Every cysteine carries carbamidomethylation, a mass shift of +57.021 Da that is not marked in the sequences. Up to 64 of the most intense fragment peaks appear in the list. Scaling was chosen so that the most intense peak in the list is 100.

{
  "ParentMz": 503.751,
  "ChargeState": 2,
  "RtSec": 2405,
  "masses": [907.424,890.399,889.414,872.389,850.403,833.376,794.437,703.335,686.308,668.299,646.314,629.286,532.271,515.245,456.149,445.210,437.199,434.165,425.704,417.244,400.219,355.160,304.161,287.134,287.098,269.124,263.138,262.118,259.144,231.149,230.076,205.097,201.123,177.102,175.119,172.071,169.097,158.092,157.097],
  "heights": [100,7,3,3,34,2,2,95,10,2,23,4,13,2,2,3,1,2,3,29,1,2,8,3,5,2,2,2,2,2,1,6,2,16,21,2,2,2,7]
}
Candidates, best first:
1. VGFGNDLER - firm
Modified residues: none
Chemical formula: C43H67N13O15
Explained intensity: 95%
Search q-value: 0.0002
From protein: Myomesin-3 (Myom3, A2ABU4)
Position in protein: 102-110
Stretches of unproven order: none
Assignments: 157.097 b(2), 158.092 y(1)-17, 172.071 internal-GN, 175.119 y(1), 177.102 internal-GF-28, 205.097 internal-GF, 230.076 internal-ND, 262.118 internal-GFG, 287.098 internal-GND, 287.134 y(2)-17, 304.161 b(3), 400.219 y(3)-17, 417.244 y(3), 425.704 y(7)^2+, 434.165 internal-FGND, 445.210 y(8)-18^2+, 515.245 y(4)-17, 532.271 y(4), 629.286 y(5)-17, 646.314 y(5), 686.308 b(7)-17, 703.335 b(7), 833.376 y(7)-17, 850.403 y(7), 889.414 y(8)-18, 890.399 y(8)-17, 907.424 y(8)

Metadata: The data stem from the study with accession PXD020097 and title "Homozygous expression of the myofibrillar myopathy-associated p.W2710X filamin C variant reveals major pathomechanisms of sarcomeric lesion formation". Taxonomy: Mus musculus. Recorded for this sample: material: soleus muscle fiber sarcoplasm, laser-microdissected; extract: tryptic digest. Proteins were subjected to digestion with trypsin. Instrument for these spectra: Q Exactive.